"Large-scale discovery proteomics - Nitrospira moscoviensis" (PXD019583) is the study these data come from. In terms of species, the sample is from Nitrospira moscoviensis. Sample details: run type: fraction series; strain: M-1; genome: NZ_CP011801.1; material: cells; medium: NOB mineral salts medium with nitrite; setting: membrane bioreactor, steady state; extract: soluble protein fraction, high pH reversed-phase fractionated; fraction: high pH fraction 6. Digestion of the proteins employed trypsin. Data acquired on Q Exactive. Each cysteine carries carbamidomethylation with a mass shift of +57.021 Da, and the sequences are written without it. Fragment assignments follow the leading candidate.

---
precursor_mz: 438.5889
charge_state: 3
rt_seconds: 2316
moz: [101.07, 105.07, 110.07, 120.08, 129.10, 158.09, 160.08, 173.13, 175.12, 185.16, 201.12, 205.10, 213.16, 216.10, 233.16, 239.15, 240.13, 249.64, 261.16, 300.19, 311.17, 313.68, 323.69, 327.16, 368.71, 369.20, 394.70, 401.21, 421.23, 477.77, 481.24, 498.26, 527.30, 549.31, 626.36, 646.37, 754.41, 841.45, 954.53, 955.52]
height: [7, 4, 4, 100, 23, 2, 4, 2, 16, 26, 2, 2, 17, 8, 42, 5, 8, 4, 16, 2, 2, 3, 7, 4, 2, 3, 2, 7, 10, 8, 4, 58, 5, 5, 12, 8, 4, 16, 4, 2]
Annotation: 175.12 y1 +R; 401.21 y3 +PE; 498.26 y4 +P; 249.64 y4²⁺; 626.36 y5 +K; 313.68 y5²⁺; 754.41 y6 +Q; 841.45 y7 +S; 421.23 y7²⁺; 954.53 y8 +L; 477.77 y8²⁺; 527.30 y9²⁺ +V; 261.16 b2 +FL; 158.09 y1-NH3; 481.24 y4-NH3; 368.71 y6-H2O²⁺; 233.16 a2; 173.13 int(LS-CO); 185.16 int(LV-CO); 201.12 int(LS); 213.16 int(LV); 216.10 int(SQ); 300.19 int(VLS); 101.07 Q immonium; 120.08 F immonium
Putative peptide: FLVLSQKPPER - confident
Calculated mass: 1312.7503 Da
Precursor error: -4.1 ppm
Intensity explained: 82%
Cleavages seen: 8 of 10
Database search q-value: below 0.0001
From protein: Bifunctional chorismate mutase/prephenate dehydratase (pheA, A0A0K2G777)
Taxon: Nitrospira moscoviensis
Neutral mass: 1312.745 Da